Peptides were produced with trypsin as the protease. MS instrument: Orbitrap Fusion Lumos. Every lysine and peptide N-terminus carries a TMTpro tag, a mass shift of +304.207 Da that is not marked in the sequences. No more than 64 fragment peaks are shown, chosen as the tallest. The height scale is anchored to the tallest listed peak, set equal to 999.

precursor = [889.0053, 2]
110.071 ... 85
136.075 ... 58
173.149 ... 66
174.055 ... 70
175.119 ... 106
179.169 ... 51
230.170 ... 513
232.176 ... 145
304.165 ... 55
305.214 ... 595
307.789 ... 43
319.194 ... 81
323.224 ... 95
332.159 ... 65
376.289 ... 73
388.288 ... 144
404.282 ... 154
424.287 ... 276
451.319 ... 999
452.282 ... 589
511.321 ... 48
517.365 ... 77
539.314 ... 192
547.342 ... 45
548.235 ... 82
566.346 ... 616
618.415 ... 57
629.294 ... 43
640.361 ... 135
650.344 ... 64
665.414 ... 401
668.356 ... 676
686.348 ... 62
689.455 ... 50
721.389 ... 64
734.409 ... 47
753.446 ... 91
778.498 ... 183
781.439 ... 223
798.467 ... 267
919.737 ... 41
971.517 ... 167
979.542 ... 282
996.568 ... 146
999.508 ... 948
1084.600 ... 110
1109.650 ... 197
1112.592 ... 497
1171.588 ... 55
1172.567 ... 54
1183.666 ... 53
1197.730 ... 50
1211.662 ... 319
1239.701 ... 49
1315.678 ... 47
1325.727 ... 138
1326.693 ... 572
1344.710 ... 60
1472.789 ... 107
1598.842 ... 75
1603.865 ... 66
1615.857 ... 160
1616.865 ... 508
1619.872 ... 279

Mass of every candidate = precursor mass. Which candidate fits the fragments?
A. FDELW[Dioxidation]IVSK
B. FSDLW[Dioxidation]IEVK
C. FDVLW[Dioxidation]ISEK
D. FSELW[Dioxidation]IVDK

Candidate D. Match counts for b and y ions: 4 for A, 5 for B, 4 for C and 15 for D.

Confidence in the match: very likely
Fragment matches: LW[Dioxidation]-CO internal 304.165 | intact tag 305.214 | LW[Dioxidation] internal 332.159 | a1 424.287 | y1 451.319 | b1 452.282 | a2 511.321 | b2 539.314 | SELW[Dioxidation] internal 548.235 | y2 566.346 | a3 640.361 | b3-H2O 650.344 | y3 665.414 | b3 668.356 | a4 753.446 | y4 778.498 | b4 781.439 | a5 971.517 | y5-NH3 979.542 | y5 996.568 | b5 999.508 | a6 1084.600 | y6 1109.650 | b6 1112.592 | a7 1183.666 | b7 1211.662 | y8 1325.727 | b8 1326.693